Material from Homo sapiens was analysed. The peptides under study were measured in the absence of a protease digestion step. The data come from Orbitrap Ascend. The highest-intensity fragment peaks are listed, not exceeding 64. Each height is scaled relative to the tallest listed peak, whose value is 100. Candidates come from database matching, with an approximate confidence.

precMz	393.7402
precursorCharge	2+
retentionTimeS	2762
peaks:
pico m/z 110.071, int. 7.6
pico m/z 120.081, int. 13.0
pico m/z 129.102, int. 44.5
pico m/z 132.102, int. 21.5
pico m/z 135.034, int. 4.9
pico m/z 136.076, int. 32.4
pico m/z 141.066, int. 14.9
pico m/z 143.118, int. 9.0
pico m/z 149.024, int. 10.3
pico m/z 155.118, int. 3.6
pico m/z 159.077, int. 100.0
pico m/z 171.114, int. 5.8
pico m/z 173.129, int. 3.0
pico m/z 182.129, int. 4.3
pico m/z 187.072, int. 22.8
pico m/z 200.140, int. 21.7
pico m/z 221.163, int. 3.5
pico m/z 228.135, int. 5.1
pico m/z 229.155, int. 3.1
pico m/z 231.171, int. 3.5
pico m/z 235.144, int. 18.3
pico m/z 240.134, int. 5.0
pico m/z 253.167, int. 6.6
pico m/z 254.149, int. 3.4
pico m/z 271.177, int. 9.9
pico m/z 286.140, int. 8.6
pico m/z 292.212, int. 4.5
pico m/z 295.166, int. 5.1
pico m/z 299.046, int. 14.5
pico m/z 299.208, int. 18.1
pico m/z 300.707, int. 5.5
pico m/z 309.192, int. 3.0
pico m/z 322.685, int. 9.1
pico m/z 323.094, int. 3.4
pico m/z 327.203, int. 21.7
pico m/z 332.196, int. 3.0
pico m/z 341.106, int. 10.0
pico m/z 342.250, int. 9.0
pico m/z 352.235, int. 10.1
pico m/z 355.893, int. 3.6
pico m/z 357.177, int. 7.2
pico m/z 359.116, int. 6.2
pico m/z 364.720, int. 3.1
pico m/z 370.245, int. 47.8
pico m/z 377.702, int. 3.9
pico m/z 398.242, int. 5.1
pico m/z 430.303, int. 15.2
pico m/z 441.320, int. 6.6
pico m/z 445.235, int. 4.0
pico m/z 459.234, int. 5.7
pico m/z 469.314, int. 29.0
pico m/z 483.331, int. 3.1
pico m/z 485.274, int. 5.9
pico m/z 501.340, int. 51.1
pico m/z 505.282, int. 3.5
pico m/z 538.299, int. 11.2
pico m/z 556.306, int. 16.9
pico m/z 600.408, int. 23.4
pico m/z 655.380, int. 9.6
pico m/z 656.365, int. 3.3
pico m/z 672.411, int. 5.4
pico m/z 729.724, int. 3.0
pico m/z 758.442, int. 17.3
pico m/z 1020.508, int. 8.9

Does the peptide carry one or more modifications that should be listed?
No.

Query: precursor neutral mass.
The expression (m/z − 1.00728) × 2 evaluates to 785.466 Da.

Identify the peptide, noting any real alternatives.
DAVAKAVL
Reliability: very high

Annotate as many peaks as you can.
y_1 (132.102), a_2 (159.077), b_2 (187.072), y_2 (231.171), int. AKA (271.177), b_3 (286.140), int. VAK (299.208), y_6^2 (300.707), b_4 (357.177), int. AVAK (370.245), y_4 (430.303), b_5 (485.274), y_5 (501.340), b_6-18 (538.299), b_6 (556.306), y_6 (600.408), b_7 (655.380)